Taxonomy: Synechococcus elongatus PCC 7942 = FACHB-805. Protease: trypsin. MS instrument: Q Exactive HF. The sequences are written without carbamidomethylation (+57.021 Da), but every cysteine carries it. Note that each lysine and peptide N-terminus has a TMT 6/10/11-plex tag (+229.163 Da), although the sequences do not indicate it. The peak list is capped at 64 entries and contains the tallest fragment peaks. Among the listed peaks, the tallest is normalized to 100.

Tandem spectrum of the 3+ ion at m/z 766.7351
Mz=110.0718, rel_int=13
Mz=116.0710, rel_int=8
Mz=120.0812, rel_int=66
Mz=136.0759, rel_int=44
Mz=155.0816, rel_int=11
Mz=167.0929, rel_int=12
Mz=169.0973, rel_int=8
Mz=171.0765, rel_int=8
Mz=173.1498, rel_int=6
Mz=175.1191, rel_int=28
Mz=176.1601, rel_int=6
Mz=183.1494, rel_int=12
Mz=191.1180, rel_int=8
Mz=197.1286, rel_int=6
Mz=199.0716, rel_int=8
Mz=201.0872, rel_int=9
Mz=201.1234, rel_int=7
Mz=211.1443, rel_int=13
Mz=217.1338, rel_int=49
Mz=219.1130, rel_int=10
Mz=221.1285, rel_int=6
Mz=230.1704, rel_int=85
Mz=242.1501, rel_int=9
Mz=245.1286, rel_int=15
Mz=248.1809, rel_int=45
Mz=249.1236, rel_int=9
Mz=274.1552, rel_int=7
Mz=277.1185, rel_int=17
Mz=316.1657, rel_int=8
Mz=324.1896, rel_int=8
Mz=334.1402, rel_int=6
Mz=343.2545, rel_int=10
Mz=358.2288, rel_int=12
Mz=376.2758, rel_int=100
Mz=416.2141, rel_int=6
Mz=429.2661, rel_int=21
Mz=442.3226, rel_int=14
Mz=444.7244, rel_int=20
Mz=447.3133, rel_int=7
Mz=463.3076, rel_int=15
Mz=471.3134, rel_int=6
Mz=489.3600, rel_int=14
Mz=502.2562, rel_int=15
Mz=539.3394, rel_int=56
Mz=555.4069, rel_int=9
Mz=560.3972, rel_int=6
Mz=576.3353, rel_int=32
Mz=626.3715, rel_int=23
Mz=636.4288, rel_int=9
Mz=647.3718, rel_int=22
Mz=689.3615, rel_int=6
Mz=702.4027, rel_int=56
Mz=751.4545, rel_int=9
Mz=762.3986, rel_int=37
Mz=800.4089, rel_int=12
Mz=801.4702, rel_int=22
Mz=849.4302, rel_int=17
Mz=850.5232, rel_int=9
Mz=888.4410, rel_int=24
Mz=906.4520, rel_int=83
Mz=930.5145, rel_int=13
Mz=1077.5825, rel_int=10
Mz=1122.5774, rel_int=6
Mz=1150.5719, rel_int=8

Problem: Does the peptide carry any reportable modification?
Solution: No, none.

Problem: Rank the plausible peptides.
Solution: GAAFADSGPFAFEVYYK (almost certain)

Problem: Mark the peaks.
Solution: 120.08 imm. F | 136.08 imm. Y | 155.08 GP internal | 191.12 AF-CO internal | 217.13 PF-CO internal | 219.11 AF internal | 230.17 whole tag | 245.13 PF internal | 249.12 FE-CO internal | 277.12 FE internal | 316.17 PFA internal | 334.14 FAD internal | 358.23 b2 | 376.28 y1 | 429.27 b3 | 539.34 y2 | 576.34 b4 | 647.37 b5 | 702.40 y3 | 762.40 b6 | 801.47 y4 | 849.43 b7 | 888.44 b8-H2O | 906.45 b8 | 930.51 y5 | 1077.58 y6 | 1122.58 a10 | 1150.57 b10

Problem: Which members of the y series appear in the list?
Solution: y1, y2, y3, y4, y5 and y6.

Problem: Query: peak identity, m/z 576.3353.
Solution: The ion at m/z 576.3353 is b4, corresponding to the first 4 residues (GAAF), charge 1+.